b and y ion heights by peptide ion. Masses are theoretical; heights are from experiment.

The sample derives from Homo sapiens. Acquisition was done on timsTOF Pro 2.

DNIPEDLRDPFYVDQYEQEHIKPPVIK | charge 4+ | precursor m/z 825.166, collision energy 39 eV
230.077 85 b2+
343.161 85 b3+
456.318 83 y4+
466.308 70 y8++
553.371 100 y5+
681.466 35 y6+
740.912 95 y12++
862.454 82 y14++
909.421 43 b15++
911.989 93 y15++
953.469 93 b8+
1115.581 47 y18++

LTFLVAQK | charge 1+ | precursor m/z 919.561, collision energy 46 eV
362.207 75 b3+
445.277 76 y4+
475.292 99 b4+
558.361 100 y5+
574.360 58 b5+
645.397 89 b6+
705.429 60 y6+
773.456 76 b7+

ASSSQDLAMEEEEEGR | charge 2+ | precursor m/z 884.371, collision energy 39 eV
232.140 70 y2+
333.140 46 b4+
361.183 53 y3+
490.226 68 y4+
576.226 46 b6+
619.268 43 y5+
689.310 38 b7+
748.311 45 y6+
760.347 100 b8+
877.353 27 y7+
891.388 53 b9+
1008.394 22 y8+
1020.430 14 b10+
1079.431 41 y9+
1149.473 42 b11+
1192.515 30 y10+
1278.515 19 b12+
1307.542 53 y11+
1435.601 23 y12+
1522.633 22 y13+

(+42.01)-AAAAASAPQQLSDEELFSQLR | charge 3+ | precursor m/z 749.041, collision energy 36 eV
256.129 52 b3+
288.203 60 y2+
327.166 67 b4+
398.203 91 b5+
416.262 57 y3+
485.235 77 b6+
503.294 42 y4+
556.273 31 b7+
612.299 88 y10++
650.362 83 y5+
668.841 79 y11++
763.446 77 y6+
845.426 100 y14++
880.944 46 y15++
892.489 33 y7+
924.460 36 y16++
959.979 62 y17++
995.497 42 y18++
1021.531 40 y8+
1022.527 63 b11+
1031.016 40 y19++
1136.558 71 y9+
1223.590 34 y10+
1224.585 38 b13+
1336.674 38 y11+

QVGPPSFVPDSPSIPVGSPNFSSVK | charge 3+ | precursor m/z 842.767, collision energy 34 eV
341.182 94 y6++
433.224 63 y8++
559.796 86 y11++
616.338 100 y12++
713.362 67 b7+
778.409 6 y7+
812.430 85 b8+
865.441 80 y8+
922.463 32 y9+
1111.542 56 b11+
1118.584 67 y11+

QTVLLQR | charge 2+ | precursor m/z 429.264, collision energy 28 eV
230.114 52 b2+
303.178 47 y2+
329.182 31 b3+
416.262 100 y3+
442.266 34 b4+
529.346 50 y4+
555.350 52 b5+
628.414 62 y5+
729.462 45 y6+

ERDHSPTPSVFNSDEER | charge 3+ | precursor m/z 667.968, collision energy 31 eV
304.162 64 y2+
318.135 37 y5++
433.204 42 y3+
504.231 74 b9++
538.237 52 b4+
553.765 100 b10++
590.267 77 y10++
625.269 48 b5+
635.263 56 y5+
684.321 67 b12++
727.837 82 b13++
749.306 51 y6+
785.350 54 b14++
823.369 68 b7+
896.374 46 y7+
995.443 28 y8+
1007.454 27 b9+
1082.475 52 y9+
1179.528 5 y10+

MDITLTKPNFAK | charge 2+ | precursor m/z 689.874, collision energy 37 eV
360.159 21 b3+
365.218 84 y3+
461.206 45 b4+
479.261 66 y4+
574.291 41 b5+
576.314 100 y5+
675.338 38 b6+
704.409 38 y6+
805.457 58 y7+
918.541 37 y8+
1019.588 42 y9+
1161.597 44 b10+
1247.699 30 y11+

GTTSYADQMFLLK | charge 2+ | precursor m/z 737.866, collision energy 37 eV
260.197 68 y2+
347.156 100 b4+
373.281 65 y3+
520.349 67 y4+
581.257 60 b6+
779.448 37 y6+
894.475 86 y7+
965.512 73 y8+
1128.576 62 y9+
1215.608 64 y10+

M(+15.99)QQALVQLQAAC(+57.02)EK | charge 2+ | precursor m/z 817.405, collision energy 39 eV
276.101 29 b2+
404.160 62 b3+
475.197 100 b4+
507.223 65 y4+
578.260 51 y5+
588.281 91 b5+
687.349 48 b6+
706.319 30 y6+
815.408 48 b7+
819.403 51 y7+
947.461 37 y8+
1046.530 42 y9+
1159.614 24 y10+
1358.710 55 y12+
1487.698 56 b13+

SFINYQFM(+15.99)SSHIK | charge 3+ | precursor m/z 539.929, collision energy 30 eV
235.108 62 b2+
397.256 44 y3+
484.288 36 y4+
497.245 6 y8++
571.320 82 y5+
625.298 89 b5+
635.798 60 y10++
692.340 100 y11++
718.355 96 y6+
736.337 29 b12++
753.357 20 b6+
865.424 57 y7+
993.482 64 y8+
1270.589 59 y10+

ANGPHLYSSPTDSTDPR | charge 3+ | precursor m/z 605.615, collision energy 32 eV
272.172 100 y2+
444.707 73 y8++
488.246 41 y4+
563.270 59 b11++
575.278 49 y5+
690.305 65 y6+
791.353 81 y7+
840.400 69 b8+
888.406 18 y8+
927.432 64 b9+

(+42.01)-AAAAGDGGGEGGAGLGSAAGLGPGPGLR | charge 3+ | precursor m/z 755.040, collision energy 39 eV
256.129 24 b3+
298.679 42 y6++
327.166 27 b4+
384.188 32 b5+
442.277 27 y4+
499.299 36 y5+
556.236 44 b7+
596.352 74 y6+
611.849 42 y14++
613.258 23 b8+
640.359 26 y15++
653.373 100 y7+
670.279 23 b9+
732.900 29 y18++
766.457 20 y8+
799.322 20 b10+
823.478 46 y9+
825.932 24 y20++
856.343 9 b11+
882.953 18 y22++
894.516 45 y10+
913.365 16 b12+
965.553 13 y11+
968.977 29 y24++
1040.014 25 y26++
1041.423 15 b14+
1052.585 12 y12+
1109.606 14 y13+
1222.690 17 y14+
1279.712 13 y15+

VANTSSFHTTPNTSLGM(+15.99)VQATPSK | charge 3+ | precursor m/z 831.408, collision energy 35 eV
285.156 72 b3+
331.198 70 y3+
386.203 50 b4+
432.245 69 y4+
467.737 12 y9++
503.282 53 y5+
523.749 63 b10++
524.279 65 y10++
560.267 61 b6+
567.795 10 y11++
629.297 49 b12++
631.341 43 y6+
679.820 55 b13++
723.336 68 b14++
723.867 76 y14++
730.409 60 y7+
779.878 59 b15++
824.914 53 y16++
877.445 46 y8+
881.907 70 b17++
934.466 100 y9+
945.442 34 b9+
1010.494 54 y19++
1030.989 39 b20++
1046.490 41 b10+
1047.550 60 y10+
1054.010 53 y20++
1081.513 70 b21++
1104.534 37 y21++
1134.582 65 y11+
1161.555 37 y22++
1235.630 28 y12+